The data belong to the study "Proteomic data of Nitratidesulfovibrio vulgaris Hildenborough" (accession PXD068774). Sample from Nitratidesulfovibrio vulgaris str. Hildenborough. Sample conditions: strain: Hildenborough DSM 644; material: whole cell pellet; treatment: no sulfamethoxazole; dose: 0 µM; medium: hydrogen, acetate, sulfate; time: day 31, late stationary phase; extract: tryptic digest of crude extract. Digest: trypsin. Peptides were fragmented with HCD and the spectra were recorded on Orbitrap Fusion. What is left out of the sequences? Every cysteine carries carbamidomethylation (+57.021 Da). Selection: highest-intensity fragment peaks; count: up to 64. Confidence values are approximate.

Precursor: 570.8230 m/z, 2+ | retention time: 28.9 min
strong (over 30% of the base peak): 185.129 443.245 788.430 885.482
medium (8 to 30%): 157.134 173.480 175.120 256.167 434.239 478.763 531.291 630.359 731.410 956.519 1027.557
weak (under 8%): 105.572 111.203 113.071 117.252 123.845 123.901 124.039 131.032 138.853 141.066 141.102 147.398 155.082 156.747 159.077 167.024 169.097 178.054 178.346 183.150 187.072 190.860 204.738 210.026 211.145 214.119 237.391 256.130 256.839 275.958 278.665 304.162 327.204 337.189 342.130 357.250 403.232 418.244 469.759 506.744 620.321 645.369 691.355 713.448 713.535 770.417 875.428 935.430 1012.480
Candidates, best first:
1. IAAPGTVQVER (confidence 99%)
Modifications: none | Formula: C49H85N15O16 | Monoisotopic mass: 1139.6299 Da | Bonds covered: 10 of 10 | From protein: Anthranilate synthase, component I (DVU_0465, Q72EV3) | Neutral mass: 1139.631 Da
Peak assignments:
* 175.120 = y1
* 304.162 = y2
* 403.232 = y3
* 531.291 = y4
* 630.359 = y5
* 731.410 = y6
* 788.430 = y7
* 885.482 = y8
* 443.245 = y8^2
* 956.519 = y9
* 478.763 = y9^2
* 1027.557 = y10
* 185.129 = b2
* 256.167 = b3
* 770.417 = y7-H2O
* 434.239 = y8-H2O^2
* 469.759 = y9-H2O^2
* 157.134 = a2
* 141.066 = int. GT-H2O
* 141.102 = int. AP-CO
* 155.082 = int. PG
* 159.077 = int. GT
* 169.097 = int. AP
* 256.130 = int. PGT
* 327.204 = int. VQV